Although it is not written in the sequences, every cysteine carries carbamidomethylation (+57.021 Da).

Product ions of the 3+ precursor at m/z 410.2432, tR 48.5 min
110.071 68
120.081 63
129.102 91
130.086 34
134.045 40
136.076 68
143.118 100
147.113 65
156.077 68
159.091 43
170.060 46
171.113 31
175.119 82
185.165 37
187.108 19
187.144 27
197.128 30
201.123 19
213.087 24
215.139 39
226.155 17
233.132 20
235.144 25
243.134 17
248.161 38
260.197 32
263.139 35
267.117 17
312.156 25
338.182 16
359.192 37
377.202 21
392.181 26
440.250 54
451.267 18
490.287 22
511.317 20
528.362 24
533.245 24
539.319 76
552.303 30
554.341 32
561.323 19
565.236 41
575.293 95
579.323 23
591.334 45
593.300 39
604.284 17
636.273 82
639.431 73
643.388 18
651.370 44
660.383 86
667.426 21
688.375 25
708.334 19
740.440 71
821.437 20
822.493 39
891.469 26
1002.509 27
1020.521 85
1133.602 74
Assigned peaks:
  129.10 y1-H2O
  130.09 y1-NH3
  147.11 y1
  226.16 b2
  248.16 y2
  359.19 y3-H2O
  377.20 y3
  440.25 b4
  490.29 y4
  539.32 b5
  591.33 y5
Peptide matches:
- KPDVVVTIETK (99%)
Molecular formula: C55H97N13O18 | Theoretical neutral mass: 1227.7075 Da | Intensity explained: 19% | Cleavages seen: 8 of 10 | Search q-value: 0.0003

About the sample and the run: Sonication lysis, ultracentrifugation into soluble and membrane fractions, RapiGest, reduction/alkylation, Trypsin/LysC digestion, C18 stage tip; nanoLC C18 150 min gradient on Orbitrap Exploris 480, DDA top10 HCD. Proteolysis was carried out with trypsin. Data were collected on Orbitrap Exploris 480.